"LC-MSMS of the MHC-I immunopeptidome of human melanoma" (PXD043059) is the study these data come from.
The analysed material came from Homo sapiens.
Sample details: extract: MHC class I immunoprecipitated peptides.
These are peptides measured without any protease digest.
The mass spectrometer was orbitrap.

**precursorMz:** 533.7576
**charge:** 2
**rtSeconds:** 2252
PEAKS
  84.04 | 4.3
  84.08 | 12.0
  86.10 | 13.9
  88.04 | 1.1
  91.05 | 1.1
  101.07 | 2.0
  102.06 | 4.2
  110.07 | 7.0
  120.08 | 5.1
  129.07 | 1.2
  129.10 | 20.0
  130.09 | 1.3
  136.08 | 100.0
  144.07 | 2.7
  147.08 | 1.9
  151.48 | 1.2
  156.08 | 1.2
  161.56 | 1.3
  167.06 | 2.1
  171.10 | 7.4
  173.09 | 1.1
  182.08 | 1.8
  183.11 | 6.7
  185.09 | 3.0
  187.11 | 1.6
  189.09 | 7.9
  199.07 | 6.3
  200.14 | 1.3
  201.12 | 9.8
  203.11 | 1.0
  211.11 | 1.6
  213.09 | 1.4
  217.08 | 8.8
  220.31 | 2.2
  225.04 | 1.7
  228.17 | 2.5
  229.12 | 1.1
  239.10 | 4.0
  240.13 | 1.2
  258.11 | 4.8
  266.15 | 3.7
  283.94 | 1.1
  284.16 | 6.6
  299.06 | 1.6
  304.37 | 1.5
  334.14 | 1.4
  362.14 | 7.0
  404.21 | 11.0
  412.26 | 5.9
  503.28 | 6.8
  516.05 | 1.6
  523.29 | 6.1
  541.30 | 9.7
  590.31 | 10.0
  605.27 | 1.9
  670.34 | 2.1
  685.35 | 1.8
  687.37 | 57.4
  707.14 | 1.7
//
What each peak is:
y1+ 147.08
y3+ 404.21
y4+ 503.28
y5+ 590.31
y6+ 687.37
b2+ 217.08
y1-H2O+ 129.07
y2-H2O+ 258.11
y6-NH3+ 670.34
b2-H2O+ 199.07
b3-H2O+ 362.14
a1+ 88.04
a2+ 189.09
int PS 185.09
int SV 187.11
int VK 228.17
int PSV-H2O 266.15
int PSV 284.16
int PSVK 412.26
int PSVKE 541.30
imm. E-H2O 84.04
imm. K-NH3 84.08
imm. Q 101.07
imm. E 102.06
imm. Y 136.08
Best candidate: DTYPSVKEQ, probability 99%
PTMs: none | Monoisotopic mass: 1065.4979 Da | Precursor error: +2.6 ppm | Protein match: Coatomer subunit zeta-1 (COPZ1, P61923) | Residues: 33-41 | Precursor neutral mass: 1065.501 Da